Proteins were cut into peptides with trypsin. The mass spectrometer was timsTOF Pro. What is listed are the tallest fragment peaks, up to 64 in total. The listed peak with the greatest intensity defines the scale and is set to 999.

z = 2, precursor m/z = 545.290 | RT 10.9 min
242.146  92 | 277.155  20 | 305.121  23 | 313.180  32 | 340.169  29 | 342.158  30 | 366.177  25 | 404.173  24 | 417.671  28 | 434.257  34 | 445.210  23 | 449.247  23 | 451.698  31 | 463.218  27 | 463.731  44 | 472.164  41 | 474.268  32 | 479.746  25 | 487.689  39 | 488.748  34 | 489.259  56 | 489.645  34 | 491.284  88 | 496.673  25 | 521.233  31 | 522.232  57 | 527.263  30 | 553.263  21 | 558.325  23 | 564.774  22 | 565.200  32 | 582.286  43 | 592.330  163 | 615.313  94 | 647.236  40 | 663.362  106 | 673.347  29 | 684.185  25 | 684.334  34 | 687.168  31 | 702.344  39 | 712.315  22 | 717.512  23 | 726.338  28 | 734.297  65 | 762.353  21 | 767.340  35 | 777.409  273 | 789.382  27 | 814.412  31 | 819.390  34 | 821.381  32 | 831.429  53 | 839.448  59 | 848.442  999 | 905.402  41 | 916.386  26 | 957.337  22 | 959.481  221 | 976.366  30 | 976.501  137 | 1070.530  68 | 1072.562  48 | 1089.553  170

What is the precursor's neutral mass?
It is 1088.565 Da, since (m/z − 1.00728) × 2 gives that value.

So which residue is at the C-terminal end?
The residue is lysine (K).

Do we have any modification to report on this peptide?
Modifications to report: none.

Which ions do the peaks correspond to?
242.15: b2, 313.18: b3, 434.26: y4, 479.75: y10-H2O++, 488.75: y10++, 491.28: y5, 582.29: b6-NH3, 592.33: y6, 663.36: y7, 726.34: b8-NH3, 777.41: y8, 831.43: y9-NH3, 848.44: y9, 959.48: y10-NH3, 976.50: y10

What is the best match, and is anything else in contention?
LQANATGSLSK - 0.99

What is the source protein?
V-type proton ATPase subunit (PDIGIT_LOCUS15627, A0A9W4UUH1), residues 81 to 91.

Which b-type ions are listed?
b2 and b3.